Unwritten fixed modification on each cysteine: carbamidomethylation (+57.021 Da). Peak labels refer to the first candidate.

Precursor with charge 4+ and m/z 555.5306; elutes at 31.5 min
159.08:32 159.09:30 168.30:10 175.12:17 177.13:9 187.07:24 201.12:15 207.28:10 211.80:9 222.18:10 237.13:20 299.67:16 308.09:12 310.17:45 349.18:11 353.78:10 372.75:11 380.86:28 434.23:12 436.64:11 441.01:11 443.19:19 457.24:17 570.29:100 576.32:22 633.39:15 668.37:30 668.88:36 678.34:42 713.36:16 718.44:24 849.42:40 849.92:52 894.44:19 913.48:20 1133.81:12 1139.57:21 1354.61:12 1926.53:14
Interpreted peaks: 570.29 y10²⁺, 849.92 y14²⁺ M+1, 678.34 y17³⁺, 849.42 y14²⁺, 159.08 a2, 159.09 W immonium, 187.07 b2, 1139.57 y10, 237.13 internal VH, 913.48 y8, 894.44 b8, 175.12 y1, 457.24 y8²⁺, 713.36 y6, 299.67 y5²⁺, 201.12 internal SL
Ranking:
#1 GEVVHPQFWPESLDHTGKR | 90%
Modifications: none | Chemical formula: C100H147N29O29 | Mass error: +0.6 ppm | Intensity explained: 56% | Backbone bonds with an ion: 8 of 18 | Protein match: Flavin-binding monooxygenase (MSMEI_1992, I7FI54) | Residues: 166-184 | Neutral mass: 2218.093 Da | Order not fixed by the main ion series: G1-E2, V3-H5, P6-F8, P10-E11, S12-L13, H15-K18

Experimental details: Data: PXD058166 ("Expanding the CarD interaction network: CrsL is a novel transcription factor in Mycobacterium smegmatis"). The origin of the sample is Mycolicibacterium smegmatis. FLAG pull-downs were used to find interaction partners of the essential transcription factor CarD and of ApeB in Mycobacterium smegmatis. Eluates from CarD-FLAG, ApeB-FLAG and untagged wild-type strains were analysed at exponential and stationary growth phase, one run each. Conditions of this sample: material: cells; genotype: CarD-FLAG; treatment: anhydrotetracycline induction; dose: 1 ng/mL anhydrotetracycline; time: stationary phase (24 h); medium: Middlebrook 7H9 with 0.2% glycerol and 0.05% Tween 80; extract: anti-FLAG immunoprecipitation eluate. Proteins were proteolysed with trypsin. The fragmentation method was HCD, and the measurements were made on Orbitrap Fusion Lumos.